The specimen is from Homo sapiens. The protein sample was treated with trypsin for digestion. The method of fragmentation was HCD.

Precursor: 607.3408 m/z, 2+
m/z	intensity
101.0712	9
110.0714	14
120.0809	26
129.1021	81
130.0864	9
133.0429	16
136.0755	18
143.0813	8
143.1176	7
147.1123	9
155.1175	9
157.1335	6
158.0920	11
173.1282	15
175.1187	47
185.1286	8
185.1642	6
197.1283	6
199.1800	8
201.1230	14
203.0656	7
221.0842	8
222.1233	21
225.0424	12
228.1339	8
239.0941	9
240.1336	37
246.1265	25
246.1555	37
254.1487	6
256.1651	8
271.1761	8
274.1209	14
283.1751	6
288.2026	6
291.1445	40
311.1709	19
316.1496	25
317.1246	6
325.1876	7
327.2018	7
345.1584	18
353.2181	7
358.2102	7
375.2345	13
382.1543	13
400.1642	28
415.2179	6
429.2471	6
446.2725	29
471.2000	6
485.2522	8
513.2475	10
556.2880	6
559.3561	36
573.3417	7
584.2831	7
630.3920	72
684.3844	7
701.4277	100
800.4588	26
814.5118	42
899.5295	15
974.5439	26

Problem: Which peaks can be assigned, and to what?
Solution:
y1: 175.1187
y2: 288.2026
y3: 375.2345
y4: 446.2725
y5: 559.3561
y6: 630.3920
y7: 701.4277
y8: 814.5118
y9: 974.5439
b2: 240.1336
b3: 400.1642
b4: 513.2475
b5: 584.2831
y1-NH3: 158.0920
y2-NH3: 271.1761
y3-NH3: 358.2102
y4-NH3: 429.2471
b2-H2O: 222.1233
b3-H2O: 382.1543
a4: 485.2522
a5: 556.2880
AA internal: 143.0813
LA-CO internal: 157.1335
SL-CO internal: 173.1282
LA internal: 185.1286
SL internal: 201.1230
C(cam)L-CO internal: 246.1265
LAA internal: 256.1651
C(cam)L internal: 274.1209
AALA internal: 327.2018
C(cam)LA internal: 345.1584
immonium Q: 101.0712
immonium C(cam): 133.0429

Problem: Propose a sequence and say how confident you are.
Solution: (pyro)-QKC(cam)LAALASLR (99%)

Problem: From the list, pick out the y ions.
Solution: y1, y2, y3, y4, y5, y6, y7, y8 and y9.

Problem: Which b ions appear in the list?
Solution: b2, b3, b4 and b5.